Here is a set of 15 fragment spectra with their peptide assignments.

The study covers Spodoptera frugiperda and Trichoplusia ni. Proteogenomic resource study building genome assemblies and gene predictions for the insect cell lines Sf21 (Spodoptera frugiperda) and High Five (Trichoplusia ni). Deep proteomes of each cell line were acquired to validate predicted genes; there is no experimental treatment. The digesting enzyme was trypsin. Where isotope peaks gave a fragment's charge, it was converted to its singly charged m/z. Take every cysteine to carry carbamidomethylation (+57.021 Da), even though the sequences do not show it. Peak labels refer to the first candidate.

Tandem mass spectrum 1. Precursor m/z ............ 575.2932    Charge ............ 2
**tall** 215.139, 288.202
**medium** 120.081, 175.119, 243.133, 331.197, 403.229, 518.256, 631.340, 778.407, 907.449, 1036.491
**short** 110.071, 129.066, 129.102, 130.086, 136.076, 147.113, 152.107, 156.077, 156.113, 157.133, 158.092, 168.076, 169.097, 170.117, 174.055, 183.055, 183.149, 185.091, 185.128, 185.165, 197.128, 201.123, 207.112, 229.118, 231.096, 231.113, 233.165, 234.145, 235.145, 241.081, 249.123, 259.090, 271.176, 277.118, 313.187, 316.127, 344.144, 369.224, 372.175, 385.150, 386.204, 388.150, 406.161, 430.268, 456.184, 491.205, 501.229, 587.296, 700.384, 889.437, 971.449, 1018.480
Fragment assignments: y1 +R (175.119), y2 +I (288.202), y3 +D (403.229), y4 +D (518.256), y5 +I (631.340), y6 +F (778.407), y7 +E (907.449), y8 +E (1036.491), b2 +LE (243.133), b3 +E (372.175), y1-NH3 (158.092), y2-NH3 (271.176), y3-NH3 (386.204), y7-H2O (889.437), y8-H2O (1018.480), b4-H2O (501.229), a2 (215.139), int. ID-CO (201.123), int. ID (229.118), int. EE-CO (231.096), int. EE-H2O (241.081), int. EF-CO (249.123), int. EE (259.090), int. EF (277.118), int. IDD (344.144), int. EEF-H2O (388.150), int. EEF (406.161), immonium F (120.081)
Peptide call: LEEFIDDIR
Estimated confidence: very strong
Theoretical neutral mass: 1148.5714 Da
Bonds covered: 8 of 8
Measured neutral mass: 1148.572 Da

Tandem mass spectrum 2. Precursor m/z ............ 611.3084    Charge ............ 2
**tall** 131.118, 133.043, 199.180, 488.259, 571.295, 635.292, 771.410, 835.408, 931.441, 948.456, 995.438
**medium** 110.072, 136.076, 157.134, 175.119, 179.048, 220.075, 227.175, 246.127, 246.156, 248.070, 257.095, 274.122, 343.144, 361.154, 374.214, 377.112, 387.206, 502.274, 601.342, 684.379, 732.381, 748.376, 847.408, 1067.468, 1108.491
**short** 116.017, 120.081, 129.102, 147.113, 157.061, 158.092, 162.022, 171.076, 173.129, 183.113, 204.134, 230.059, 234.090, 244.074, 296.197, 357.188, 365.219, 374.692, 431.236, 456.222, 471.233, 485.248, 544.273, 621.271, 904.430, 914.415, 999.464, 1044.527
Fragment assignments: y1 +R (175.119), y2 +A (246.156), y3 +Q (374.214), y4 +G (431.236), y5 +G (488.259), y6 +M(ox) (635.292), y7 +I (748.376), y7++ (374.692), y8 +S (835.408), y9 +C (995.438), b2 +LL (227.175), b3 +C (387.206), y1-NH3 (158.092), y3-NH3 (357.188), y5-NH3 (471.233), y6-CH4SO (571.295), y7-CH4SO (684.379), y8-CH4SO (771.410), y9-CH4SO (931.441), y10-CH4SO (1044.527), a2 (199.180), int. LCS-H2O (343.144), int. LCS (361.154), immonium C(cam) (133.043)
Peptide call: LLCSIM(ox)GGQAR
Estimated confidence: very strong
Theoretical neutral mass: 1220.6006 Da
Bonds covered: 9 of 10
Measured neutral mass: 1220.602 Da

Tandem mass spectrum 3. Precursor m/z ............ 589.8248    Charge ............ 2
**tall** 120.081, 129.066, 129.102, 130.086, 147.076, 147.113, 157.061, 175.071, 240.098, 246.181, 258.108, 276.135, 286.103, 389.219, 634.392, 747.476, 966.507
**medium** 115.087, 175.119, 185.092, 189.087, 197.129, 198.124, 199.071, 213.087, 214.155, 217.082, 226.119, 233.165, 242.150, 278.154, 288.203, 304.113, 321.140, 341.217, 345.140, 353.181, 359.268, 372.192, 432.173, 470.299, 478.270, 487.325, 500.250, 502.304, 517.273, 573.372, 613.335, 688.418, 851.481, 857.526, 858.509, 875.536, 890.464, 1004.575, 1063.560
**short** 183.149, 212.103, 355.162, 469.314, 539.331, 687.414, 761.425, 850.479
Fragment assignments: y1 +K (147.113), y2 +V (246.181), y3 +I (359.268), y4 +Q (487.325), y5 +F (634.392), y6 +L (747.476), y7 +Q (875.536), y8 +E (1004.575), b2 +SS (175.071), b3 +E (304.113), b4 +Q (432.173), y1-H2O (129.102), y1-NH3 (130.086), y4-H2O (469.314), y4-NH3 (470.299), y7-NH3 (858.509), b2-H2O (157.061), b3-H2O (286.103), a2 (147.076), int. SE-CO (189.087), int. SE-H2O (199.071), int. QL-CO (214.155), int. SE (217.082), int. EQ-H2O (240.098), int. QL (242.150), int. EQ (258.108), int. FQ (276.135), int. QIV (341.217), int. SEQ (345.140), int. QLF (389.219), int. LFQI (502.304), int. QLFQ (517.273), immonium F (120.081)
Peptide call: SSEQLFQIVK
Estimated confidence: very strong
Theoretical neutral mass: 1177.6343 Da
Bonds covered: 8 of 9
Measured neutral mass: 1177.635 Da

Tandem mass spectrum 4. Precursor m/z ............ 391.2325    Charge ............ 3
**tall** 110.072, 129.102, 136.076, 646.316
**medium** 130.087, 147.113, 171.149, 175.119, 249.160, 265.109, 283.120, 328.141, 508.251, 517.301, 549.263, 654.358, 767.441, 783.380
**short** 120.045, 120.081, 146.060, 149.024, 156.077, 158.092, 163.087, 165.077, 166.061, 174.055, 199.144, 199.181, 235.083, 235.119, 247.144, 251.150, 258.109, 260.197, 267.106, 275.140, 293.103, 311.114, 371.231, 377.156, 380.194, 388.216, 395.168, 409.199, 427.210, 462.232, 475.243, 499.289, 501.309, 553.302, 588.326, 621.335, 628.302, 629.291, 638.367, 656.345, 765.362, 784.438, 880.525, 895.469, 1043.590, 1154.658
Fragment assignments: y1 +K (147.113), y2 +L (260.197), y4 +EQ (517.301), y5 +H (654.358), y6 +L (767.441), y7 +I (880.525), y8 +Y (1043.590), b6 (784.438), y1-H2O (129.102), y1-NH3 (130.087), y3-NH3 (371.231), y4-H2O (499.289), b2-NH3 (275.140), b4-NH3 (501.309), b5-NH3 (638.367), b7-NH3 (895.469), int. HEQ-H2O (377.156), int. LHE (380.194), int. HEQ (395.168), int. LHEQ (508.251), immonium H (110.072), immonium Y (136.076)
Peptide call: KYILHEQLK
Estimated confidence: very strong
Theoretical neutral mass: 1170.6761 Da
Bonds covered: 8 of 8
Measured neutral mass: 1170.676 Da

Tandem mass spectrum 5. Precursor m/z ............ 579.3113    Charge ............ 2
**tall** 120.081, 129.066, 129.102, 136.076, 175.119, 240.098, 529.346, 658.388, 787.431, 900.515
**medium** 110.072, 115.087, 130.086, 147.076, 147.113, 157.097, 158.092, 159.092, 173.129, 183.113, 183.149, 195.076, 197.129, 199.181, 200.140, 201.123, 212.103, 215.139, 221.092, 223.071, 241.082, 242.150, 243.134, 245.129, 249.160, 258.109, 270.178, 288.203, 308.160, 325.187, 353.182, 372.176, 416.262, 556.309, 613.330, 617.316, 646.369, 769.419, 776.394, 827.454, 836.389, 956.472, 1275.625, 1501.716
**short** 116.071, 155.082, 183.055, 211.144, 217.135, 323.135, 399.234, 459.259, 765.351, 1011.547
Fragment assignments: y1 +R (175.119), y2 +L (288.203), y3 +Q (416.262), y4 +L (529.346), y5 +E (658.388), y6 +E (787.431), y7 +L (900.515), b2 +EQ (258.109), y1-NH3 (158.092), y3-NH3 (399.234), y6-H2O (769.419), y8-NH3 (1011.547), b2-H2O (240.098), b2-NH3 (241.082), b3-H2O (353.182), int. LE-CO (215.139), int. QL (242.150), int. LE (243.134), int. LEE (372.176)
Peptide call: EQLEELQLR
Estimated confidence: very strong
Theoretical neutral mass: 1156.6088 Da
Bonds covered: 7 of 8
Measured neutral mass: 1156.608 Da

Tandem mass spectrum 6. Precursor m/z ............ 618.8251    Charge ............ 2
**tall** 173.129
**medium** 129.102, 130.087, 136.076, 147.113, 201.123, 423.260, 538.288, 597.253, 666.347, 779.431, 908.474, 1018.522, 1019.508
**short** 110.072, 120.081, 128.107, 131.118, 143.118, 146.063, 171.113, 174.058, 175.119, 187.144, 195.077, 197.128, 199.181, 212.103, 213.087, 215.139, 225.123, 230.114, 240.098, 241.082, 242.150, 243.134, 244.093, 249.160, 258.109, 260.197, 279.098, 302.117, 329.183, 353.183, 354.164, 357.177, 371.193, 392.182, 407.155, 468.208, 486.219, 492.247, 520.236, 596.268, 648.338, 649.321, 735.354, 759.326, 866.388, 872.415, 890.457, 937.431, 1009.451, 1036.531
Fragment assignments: y1 +K (147.113), y2 +I (260.197), y3 +Y (423.260), y4 +D (538.288), y5 +Q (666.347), y6 +L (779.431), y7 +E (908.474), y8 +Q (1036.531), b2 +SL (201.123), b3 +Q (329.183), y1-H2O (129.102), y1-NH3 (130.087), y5-H2O (648.338), y5-NH3 (649.321), y7-H2O (890.457), y8-H2O (1018.522), y8-NH3 (1019.508), a2 (173.129), int. EL-CO (215.139), int. EL-H2O (225.123), int. QE-CO (230.114), int. QE-H2O (240.098), int. LQ (242.150), int. EL (243.134), int. QD (244.093), int. QE (258.109), int. DY (279.098), int. LQE-H2O (353.183), int. LQD (357.177), int. LQE (371.193), int. DYI (392.182), int. QDY (407.155), int. ELQD (486.219), immonium Y (136.076)
Peptide call: SLQELQDYIK
Estimated confidence: very strong
Theoretical neutral mass: 1235.6398 Da
Bonds covered: 8 of 9
Measured neutral mass: 1235.636 Da

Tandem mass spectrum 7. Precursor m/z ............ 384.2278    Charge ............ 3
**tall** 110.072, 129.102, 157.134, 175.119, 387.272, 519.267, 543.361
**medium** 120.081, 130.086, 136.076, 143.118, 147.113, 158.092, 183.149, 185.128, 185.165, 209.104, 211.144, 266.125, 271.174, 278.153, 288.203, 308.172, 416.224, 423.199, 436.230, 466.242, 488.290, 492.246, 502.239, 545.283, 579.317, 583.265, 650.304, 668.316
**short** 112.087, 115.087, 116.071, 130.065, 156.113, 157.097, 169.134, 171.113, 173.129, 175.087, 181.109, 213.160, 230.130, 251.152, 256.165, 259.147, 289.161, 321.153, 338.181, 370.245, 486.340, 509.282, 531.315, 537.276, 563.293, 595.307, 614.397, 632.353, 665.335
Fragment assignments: y1 +R (175.119), y2 +L (288.203), y3 +V (387.272), y4 +V (486.340), y5 +G (543.361), y6 +A (614.397), b2 +GL (171.113), b3 +H (308.172), b4 +Q (436.230), b5 +T (537.276), b7 +AG (665.335), y1-NH3 (158.092), y2-NH3 (271.174), y3-NH3 (370.245), b5-H2O (519.267), a2 (143.118), a5 (509.282), int. GV-CO (129.102), int. GV (157.097), int. VL-CO (185.165), int. VL (213.160), int. LH (251.152), int. GVV (256.165), int. HQ (266.125), immonium H (110.072), immonium R-NH3 (112.087)
Peptide call: GLHQTAGVVLR
Estimated confidence: very strong
Theoretical neutral mass: 1149.6618 Da
Bonds covered: 9 of 10
Measured neutral mass: 1149.662 Da

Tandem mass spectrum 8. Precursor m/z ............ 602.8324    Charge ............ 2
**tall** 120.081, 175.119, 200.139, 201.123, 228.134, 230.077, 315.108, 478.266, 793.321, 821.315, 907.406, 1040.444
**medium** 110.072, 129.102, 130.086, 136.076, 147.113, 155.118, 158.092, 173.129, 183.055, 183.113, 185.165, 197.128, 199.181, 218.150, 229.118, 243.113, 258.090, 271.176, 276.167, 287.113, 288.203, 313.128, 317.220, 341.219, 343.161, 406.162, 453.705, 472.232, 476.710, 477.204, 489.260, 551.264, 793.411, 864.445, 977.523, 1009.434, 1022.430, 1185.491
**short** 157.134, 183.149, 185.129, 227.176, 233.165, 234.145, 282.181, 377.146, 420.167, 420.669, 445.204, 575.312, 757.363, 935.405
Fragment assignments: y1 +K (147.113), y2 +A (218.150), y3 +V (317.220), y7 (793.411), y8 +A (864.445), y9 +L (977.523), b2 +NL (228.134), b3 +L (341.219), y1-H2O (129.102), y1-NH3 (130.086), y2-NH3 (201.123), a2 (200.139), int. FEE (406.162), immonium F (120.081)
Peptide call: NLLAAFEEVAK
Estimated confidence: very strong
Theoretical neutral mass: 1203.6499 Da
Bonds covered: 6 of 10
Measured neutral mass: 1203.650 Da

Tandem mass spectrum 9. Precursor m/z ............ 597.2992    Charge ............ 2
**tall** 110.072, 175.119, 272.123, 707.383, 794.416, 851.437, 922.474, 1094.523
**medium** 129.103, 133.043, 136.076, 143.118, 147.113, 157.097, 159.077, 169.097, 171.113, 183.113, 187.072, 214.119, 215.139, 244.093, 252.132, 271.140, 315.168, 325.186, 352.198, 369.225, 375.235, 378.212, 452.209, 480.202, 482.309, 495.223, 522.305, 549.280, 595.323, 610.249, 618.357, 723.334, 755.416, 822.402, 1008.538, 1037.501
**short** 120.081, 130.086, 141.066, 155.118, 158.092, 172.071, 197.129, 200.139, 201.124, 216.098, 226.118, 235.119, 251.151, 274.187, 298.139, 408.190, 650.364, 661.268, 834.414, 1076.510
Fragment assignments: y1 +R (175.119), y2 +V (274.187), y3 +T (375.235), y4 +F (522.305), y5 +Q (650.364), y6 +G (707.383), y7 +S (794.416), y8 +G (851.437), y9 +A (922.474), y10 +D (1037.501), y11 +G (1094.523), b2 +VG (157.097), b3 +D (272.123), y1-NH3 (158.092), y8-NH3 (834.414), y11-H2O (1076.510), a2 (129.103), int. DA-CO (159.077), int. TV-H2O (183.113), int. DA (187.072), int. TV (201.124), int. AGS (216.098), int. GDA (244.093), immonium F (120.081)
Peptide call: VGDAGSGQFTVR
Estimated confidence: very strong
Theoretical neutral mass: 1192.5836 Da
Bonds covered: 11 of 11
Measured neutral mass: 1192.584 Da

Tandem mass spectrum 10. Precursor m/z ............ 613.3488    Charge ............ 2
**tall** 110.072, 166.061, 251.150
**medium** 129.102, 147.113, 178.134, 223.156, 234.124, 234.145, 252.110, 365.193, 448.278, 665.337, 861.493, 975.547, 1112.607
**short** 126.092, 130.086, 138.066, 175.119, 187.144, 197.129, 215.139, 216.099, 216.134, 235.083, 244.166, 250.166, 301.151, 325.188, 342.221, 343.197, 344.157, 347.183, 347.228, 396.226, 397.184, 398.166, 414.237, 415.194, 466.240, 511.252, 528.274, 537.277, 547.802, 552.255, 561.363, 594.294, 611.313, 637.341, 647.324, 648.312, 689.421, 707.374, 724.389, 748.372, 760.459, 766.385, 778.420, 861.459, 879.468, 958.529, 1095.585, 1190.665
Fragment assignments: y1 +K (147.113), y2 +S (234.145), y3 +L (347.228), y4 +T (448.278), y5 +I (561.363), y7 +GA (689.421), y8 +A (760.459), y10 +NT (975.547), y11 +H (1112.607), b2 +LH (251.150), b3 +N (365.193), b4 +T (466.240), b5 +A (537.277), b6 +G (594.294), b7 +A (665.337), b8 +I (778.420), b9 +T (879.468), y1-H2O (129.102), y1-NH3 (130.086), y2-H2O (216.134), y10-NH3 (958.529), y11-NH3 (1095.585), y11-H2O++ (547.802), b3-H2O (347.183), b7-H2O (647.324), b7-NH3 (648.312), b9-H2O (861.459), a2 (223.156), a7 (637.341), int. IT-CO (187.144), int. IT-H2O (197.129), int. IT (215.139), int. NT (216.099), int. HN (252.110), int. TAGA (301.151), int. GAIT (343.197), int. NTAG (344.157), immonium H (110.072)
Peptide call: LHNTAGAITLSK
Estimated confidence: very strong
Theoretical neutral mass: 1224.6826 Da
Bonds covered: 11 of 11
Measured neutral mass: 1224.683 Da

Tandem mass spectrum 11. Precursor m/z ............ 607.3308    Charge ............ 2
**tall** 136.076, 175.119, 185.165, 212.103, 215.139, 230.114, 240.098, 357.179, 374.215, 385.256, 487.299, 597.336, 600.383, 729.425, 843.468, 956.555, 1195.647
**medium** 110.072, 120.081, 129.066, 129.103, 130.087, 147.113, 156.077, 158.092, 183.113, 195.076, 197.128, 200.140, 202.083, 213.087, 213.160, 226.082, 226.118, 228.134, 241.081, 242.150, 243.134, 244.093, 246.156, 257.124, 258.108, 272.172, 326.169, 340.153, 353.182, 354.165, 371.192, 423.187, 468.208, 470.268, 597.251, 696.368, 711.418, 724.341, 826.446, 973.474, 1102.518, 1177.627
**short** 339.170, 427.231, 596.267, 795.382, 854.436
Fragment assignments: y1 +R (175.119), y2 +A (246.156), y3 +Q (374.215), y4 +I (487.299), y5 +I (600.383), y6 +E (729.425), y7 +N (843.468), y8 +L (956.555), b2 +QE (258.108), b3 +L (371.192), y1-NH3 (158.092), y4-NH3 (470.268), y6-H2O (711.418), y7-NH3 (826.446), b2-H2O (240.098), b2-NH3 (241.081), b3-H2O (353.182), b3-NH3 (354.165), b4-NH3 (468.208), b5-H2O (596.267), b5-NH3 (597.251), a2 (230.114), int. LN-CO (200.140), int. EL-CO (215.139), int. NE-H2O (226.082), int. LN (228.134), int. IQ (242.150), int. EL (243.134), int. NE (244.093), int. ELN (357.179)
Peptide call: QELNEIIQAR
Estimated confidence: very strong
Theoretical neutral mass: 1212.6463 Da
Bonds covered: 8 of 9
Measured neutral mass: 1212.647 Da

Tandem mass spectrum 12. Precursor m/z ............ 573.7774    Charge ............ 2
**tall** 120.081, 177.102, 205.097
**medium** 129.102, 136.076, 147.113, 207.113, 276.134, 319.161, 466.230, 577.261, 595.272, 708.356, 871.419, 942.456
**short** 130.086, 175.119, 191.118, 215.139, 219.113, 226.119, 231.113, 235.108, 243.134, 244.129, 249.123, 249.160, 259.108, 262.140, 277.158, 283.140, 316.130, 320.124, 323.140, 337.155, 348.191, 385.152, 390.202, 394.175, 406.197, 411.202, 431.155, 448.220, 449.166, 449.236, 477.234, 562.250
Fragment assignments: y1 +K (147.113), y2 +D (262.140), y3 +G (319.161), y4 +F (466.230), y5 +E (595.272), y6 +I (708.356), y7 +Y (871.419), y8 +A (942.456), b2 +GF (205.097), b3 +A (276.134), y1-H2O (129.102), y1-NH3 (130.086), y2-H2O (244.129), y4-H2O (448.220), y5-H2O (577.261), a2 (177.102), int. FA-CO (191.118), int. AY-CO (207.113), int. IE-CO (215.139), int. FA (219.113), int. AY (235.108), int. IE (243.134), int. FGD (320.124), int. AYI (348.191), int. IEF (390.202), int. YIE (406.197), int. EFGD (449.166), int. AYIE (477.234), immonium F (120.081), immonium Y (136.076)
Peptide call: GFAYIEFGDK
Estimated confidence: very strong
Theoretical neutral mass: 1145.5393 Da
Bonds covered: 8 of 9
Measured neutral mass: 1145.540 Da

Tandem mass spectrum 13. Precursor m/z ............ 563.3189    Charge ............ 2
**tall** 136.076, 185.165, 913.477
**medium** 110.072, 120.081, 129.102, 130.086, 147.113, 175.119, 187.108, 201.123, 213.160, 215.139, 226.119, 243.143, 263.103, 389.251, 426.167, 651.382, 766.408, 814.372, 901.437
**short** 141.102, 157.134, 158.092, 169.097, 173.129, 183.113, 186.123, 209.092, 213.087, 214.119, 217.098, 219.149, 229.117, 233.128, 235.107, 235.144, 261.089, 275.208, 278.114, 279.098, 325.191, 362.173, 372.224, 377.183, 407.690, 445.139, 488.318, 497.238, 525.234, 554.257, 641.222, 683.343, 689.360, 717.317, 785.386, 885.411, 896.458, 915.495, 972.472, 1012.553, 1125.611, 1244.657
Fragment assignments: y1 +K (147.113), y2 +K (275.208), y3 +N (389.251), y4 +V (488.318), y5 +Y (651.382), y6 +D (766.408), y7 +F (913.477), y8 +V (1012.553), b2 +LV (213.160), y1-H2O (129.102), y1-NH3 (130.086), y3-NH3 (372.224), y7-NH3 (896.458), a2 (185.165), int. VN-CO (186.123), int. VN (214.119), int. FD-CO (235.107), int. NK (243.143), int. FD (263.103), int. DY (279.098), int. VFD (362.173), int. YVN (377.183), int. FDY (426.167), int. VFDY (525.234), immonium F (120.081), immonium Y (136.076)
Peptide call: LVFDYVNKK
Estimated confidence: very strong
Theoretical neutral mass: 1124.6230 Da
Bonds covered: 8 of 8
Measured neutral mass: 1124.623 Da

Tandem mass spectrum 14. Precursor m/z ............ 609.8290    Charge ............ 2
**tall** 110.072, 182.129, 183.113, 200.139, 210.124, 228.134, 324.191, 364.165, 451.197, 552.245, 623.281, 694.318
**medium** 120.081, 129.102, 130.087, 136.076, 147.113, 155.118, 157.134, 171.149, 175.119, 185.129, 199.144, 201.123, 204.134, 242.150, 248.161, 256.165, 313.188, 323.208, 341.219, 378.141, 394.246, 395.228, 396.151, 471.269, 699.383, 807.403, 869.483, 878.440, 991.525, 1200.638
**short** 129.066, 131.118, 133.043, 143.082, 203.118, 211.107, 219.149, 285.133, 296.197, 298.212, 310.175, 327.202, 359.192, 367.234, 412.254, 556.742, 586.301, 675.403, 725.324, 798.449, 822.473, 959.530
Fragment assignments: y1 +K (147.113), y2 +G (204.134), y3 +C (364.165), y4 +S (451.197), y5 +T (552.245), y6 +A (623.281), y7 +A (694.318), y8 +L (807.403), y9 +A (878.440), y10 +L (991.525), b2 +QV (228.134), b3 +L (341.219), b4 +A (412.254), y1-H2O (129.102), y1-NH3 (130.087), b2-H2O (210.124), b2-NH3 (211.107), b3-H2O (323.208), b3-NH3 (324.191), b4-H2O (394.246), b4-NH3 (395.228), a2 (200.139), int. AA (143.082), int. LA-CO (157.134), int. LA (185.129), int. ALA (256.165), int. LAL (298.212), int. ALAA (327.202), immonium C(cam) (133.043)
Peptide call: QVLALAATSCGK
Estimated confidence: very strong
Theoretical neutral mass: 1217.6438 Da
Bonds covered: 10 of 11
Measured neutral mass: 1217.643 Da

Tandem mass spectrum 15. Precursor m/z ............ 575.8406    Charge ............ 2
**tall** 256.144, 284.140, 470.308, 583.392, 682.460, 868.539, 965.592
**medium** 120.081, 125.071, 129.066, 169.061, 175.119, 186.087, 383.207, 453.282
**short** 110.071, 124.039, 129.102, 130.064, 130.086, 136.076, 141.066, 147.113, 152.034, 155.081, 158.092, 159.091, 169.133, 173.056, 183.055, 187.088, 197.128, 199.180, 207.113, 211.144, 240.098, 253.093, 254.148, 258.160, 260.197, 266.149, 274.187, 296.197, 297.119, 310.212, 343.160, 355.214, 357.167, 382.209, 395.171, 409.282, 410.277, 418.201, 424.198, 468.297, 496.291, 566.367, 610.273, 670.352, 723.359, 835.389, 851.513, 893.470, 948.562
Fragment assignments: y1 +R (175.119), y2 +V (274.187), y4 +PV (470.308), y5 +L (583.392), y6 +V (682.460), y7 +W (868.539), y8 +P (965.592), b2 +GQ (186.087), y4-NH3 (453.282), y5-NH3 (566.367), y7-NH3 (851.513), y8-NH3 (948.562), b2-NH3 (169.061), a2 (158.092), int. PV-CO (169.133), int. PV (197.128), int. LP (211.144), int. PW-CO (256.144), int. PW (284.140), int. PVV (296.197), int. VLP (310.212), int. PWV (383.207), int. VLPV (409.282), int. PWVL (496.291), immonium W (159.091)
Peptide call: GQPWVLPVVR
Estimated confidence: very strong
Theoretical neutral mass: 1149.6659 Da
Bonds covered: 7 of 9
Measured neutral mass: 1149.667 Da